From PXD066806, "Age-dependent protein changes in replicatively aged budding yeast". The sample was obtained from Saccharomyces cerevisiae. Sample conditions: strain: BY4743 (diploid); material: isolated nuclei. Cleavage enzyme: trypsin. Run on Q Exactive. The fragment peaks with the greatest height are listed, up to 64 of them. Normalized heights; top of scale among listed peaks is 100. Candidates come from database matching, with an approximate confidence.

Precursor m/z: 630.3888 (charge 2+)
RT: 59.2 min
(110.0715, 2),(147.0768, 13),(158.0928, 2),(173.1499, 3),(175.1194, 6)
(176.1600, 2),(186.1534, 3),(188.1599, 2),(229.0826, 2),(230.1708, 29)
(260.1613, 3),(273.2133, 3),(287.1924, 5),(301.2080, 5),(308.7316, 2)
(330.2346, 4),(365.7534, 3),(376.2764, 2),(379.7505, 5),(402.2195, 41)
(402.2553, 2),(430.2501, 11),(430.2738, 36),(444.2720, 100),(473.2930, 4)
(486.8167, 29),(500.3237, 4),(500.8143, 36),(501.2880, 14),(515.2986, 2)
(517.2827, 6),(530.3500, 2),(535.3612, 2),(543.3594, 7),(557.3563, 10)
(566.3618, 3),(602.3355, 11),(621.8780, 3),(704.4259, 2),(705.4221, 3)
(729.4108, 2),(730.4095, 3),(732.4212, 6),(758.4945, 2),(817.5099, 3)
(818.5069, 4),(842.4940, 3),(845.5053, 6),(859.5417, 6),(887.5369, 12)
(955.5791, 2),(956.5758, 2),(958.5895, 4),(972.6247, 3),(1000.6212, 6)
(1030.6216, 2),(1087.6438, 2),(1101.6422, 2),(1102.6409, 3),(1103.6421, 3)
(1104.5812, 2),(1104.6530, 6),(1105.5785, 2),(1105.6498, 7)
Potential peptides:
#1 [+229.1629]-GK[+229.1629]NEIIQ 85%
Calculated mass: 1258.7651 Da
Share of listed intensity explained: 45%
Bonds covered: 5 of 6
Protein match: DNA-directed RNA polymerase II subunit RPB1 (RPO21, P04050)
Location: 1002-1008
Organism: Saccharomyces cerevisiae
Precursor neutral mass: 1258.763 Da
Ion assignments:
(110.0715, 2) ?,(147.0768, 13) y1+,(158.0928, 2) ?,(173.1499, 3) ?,(175.1194, 6) ?
(176.1600, 2) ?,(186.1534, 3) ?,(188.1599, 2) ?,(229.0826, 2) ?,(230.1708, 29) whole tag
(260.1613, 3) y2+,(273.2133, 3) ?,(287.1924, 5) b1+,(301.2080, 5) ?,(308.7316, 2) ?
(330.2346, 4) ?,(365.7534, 3) ?,(376.2764, 2) ?,(379.7505, 5) ?,(402.2195, 41) ?
(402.2553, 2) ?,(430.2501, 11) ?,(430.2738, 36) ?,(444.2720, 100) b4++,(473.2930, 4) ?
(486.8167, 29) ?,(500.3237, 4) ?,(500.8143, 36) b5++,(501.2880, 14) ?,(515.2986, 2) ?
(517.2827, 6) ?,(530.3500, 2) ?,(535.3612, 2) ?,(543.3594, 7) ?,(557.3563, 10) b6++
(566.3618, 3) ?,(602.3355, 11) ?,(621.8780, 3) parent-NH3++,(704.4259, 2) ?,(705.4221, 3) ?
(729.4108, 2) ?,(730.4095, 3) ?,(732.4212, 6) ?,(758.4945, 2) b3+,(817.5099, 3) ?
(818.5069, 4) ?,(842.4940, 3) ?,(845.5053, 6) ?,(859.5417, 6) a4+,(887.5369, 12) b4+
(955.5791, 2) y6-H2O+,(956.5758, 2) y6-H2O+ 13C,(958.5895, 4) ?,(972.6247, 3) a5+,(1000.6212, 6) b5+
(1030.6216, 2) ?,(1087.6438, 2) ?,(1101.6422, 2) ?,(1102.6409, 3) ?,(1103.6421, 3) ?
(1104.5812, 2) ?,(1104.6530, 6) ?,(1105.5785, 2) ?,(1105.6498, 7) ?